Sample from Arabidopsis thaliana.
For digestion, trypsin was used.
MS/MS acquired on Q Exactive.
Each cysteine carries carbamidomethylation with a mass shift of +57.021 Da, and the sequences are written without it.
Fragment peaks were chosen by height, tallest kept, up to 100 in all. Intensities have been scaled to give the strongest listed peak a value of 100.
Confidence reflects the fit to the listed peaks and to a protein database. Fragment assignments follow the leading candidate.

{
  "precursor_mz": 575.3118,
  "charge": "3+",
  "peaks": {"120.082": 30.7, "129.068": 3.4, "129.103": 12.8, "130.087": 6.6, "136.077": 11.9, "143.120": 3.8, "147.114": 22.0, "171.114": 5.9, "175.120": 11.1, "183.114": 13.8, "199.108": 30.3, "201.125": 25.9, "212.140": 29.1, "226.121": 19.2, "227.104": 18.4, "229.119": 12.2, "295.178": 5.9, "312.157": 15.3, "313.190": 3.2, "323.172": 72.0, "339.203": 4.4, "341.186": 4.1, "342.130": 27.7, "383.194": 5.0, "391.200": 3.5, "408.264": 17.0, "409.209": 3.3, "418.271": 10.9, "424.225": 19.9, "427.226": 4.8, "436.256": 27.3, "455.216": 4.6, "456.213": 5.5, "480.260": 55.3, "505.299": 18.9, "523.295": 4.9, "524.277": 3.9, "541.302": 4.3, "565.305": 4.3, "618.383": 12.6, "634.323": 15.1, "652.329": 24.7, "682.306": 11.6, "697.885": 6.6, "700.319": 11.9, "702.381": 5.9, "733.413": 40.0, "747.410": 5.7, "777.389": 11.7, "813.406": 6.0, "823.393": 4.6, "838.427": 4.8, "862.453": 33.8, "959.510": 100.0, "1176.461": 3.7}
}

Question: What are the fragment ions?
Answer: 147.114: y1, 418.271: y4, 505.299: y5, 618.383: y6, 733.413: y7, 959.510: y9, 480.260: y9^2+, 697.885: y13^2+, 229.119: b2, 427.226: b4, 524.277: b5, 652.329: b6, 862.453: b8, 129.103: y1-H2O, 130.087: y1-NH3, 312.157: b3-H2O, 409.209: b4-H2O, 634.323: b6-H2O, 747.410: b7-H2O, 201.125: a2, 171.114: internal-TP-CO, 199.108: internal-TP, 226.121: internal-PQ, 227.104: internal-PE, 323.172: internal-PPQ, 339.203: internal-PQI, 342.130: internal-PED, 424.225: internal-TPPQ, 436.256: internal-PPQI, 455.216: internal-IPED, 565.305: internal-PQIPE

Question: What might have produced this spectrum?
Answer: {"EVTPPQIPEDLSSAIK": 0.99}

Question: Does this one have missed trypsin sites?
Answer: Zero missed sites.

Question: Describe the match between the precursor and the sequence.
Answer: The expected m/z is 575.3086, making the error +5.6 ppm.

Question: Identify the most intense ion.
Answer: The ion observed at m/z 959.510 is y9. It represents the last 9 residues (PEDLSSAIK), charge 1+.

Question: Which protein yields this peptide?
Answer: ATP-citrate synthase beta chain protein 1 (ACLB-1, Q9C522), residues 328 to 343 (other genes whose proteins hold it: 1).